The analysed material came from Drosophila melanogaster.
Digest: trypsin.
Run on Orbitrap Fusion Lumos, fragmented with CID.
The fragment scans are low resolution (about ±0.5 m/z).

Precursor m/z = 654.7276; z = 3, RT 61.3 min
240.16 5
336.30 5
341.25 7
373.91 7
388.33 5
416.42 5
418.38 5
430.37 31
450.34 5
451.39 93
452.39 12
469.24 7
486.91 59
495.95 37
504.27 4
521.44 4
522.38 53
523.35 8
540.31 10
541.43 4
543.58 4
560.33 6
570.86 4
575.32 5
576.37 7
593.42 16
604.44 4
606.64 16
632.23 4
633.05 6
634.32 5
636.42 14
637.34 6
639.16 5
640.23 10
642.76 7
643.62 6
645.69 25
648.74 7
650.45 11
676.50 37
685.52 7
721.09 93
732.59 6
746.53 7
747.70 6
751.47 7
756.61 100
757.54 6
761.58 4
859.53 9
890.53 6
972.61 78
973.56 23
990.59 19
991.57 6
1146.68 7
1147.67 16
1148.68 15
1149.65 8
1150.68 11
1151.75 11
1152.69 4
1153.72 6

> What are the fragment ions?
- 430.37: b6++
- 451.39: y1
- 452.39: y1 iso1
- 486.91: b7++
- 495.95: y8++
- 504.27: b3
- 522.38: y2
- 523.35: y2 iso1
- 570.86: b9++
- 576.37: y3-NH3
- 593.42: y3
- 604.44: a4
- 606.64: b10++
- 650.45: y4
- 676.50: b12-H2O++
- 685.52: b12++
- 721.09: b13++
- 746.53: b5
- 751.47: y5
- 756.61: b14++
- 859.53: b6
- 972.61: b7
- 973.56: b7 iso1
- 990.59: y8
- 991.57: y8 iso1

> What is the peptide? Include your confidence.
[+304.2071]-GAAQNIIPAATGAAK[+304.2071]
Probability: 0.99
Could also be: none

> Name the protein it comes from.
Glyceraldehyde-3-phosphate dehydrogenase 1 (Gapdh1, P07486), residues 198 to 212.

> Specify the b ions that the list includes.
b3, b5, b6, b7, b9, b10, b12, b13 and b14.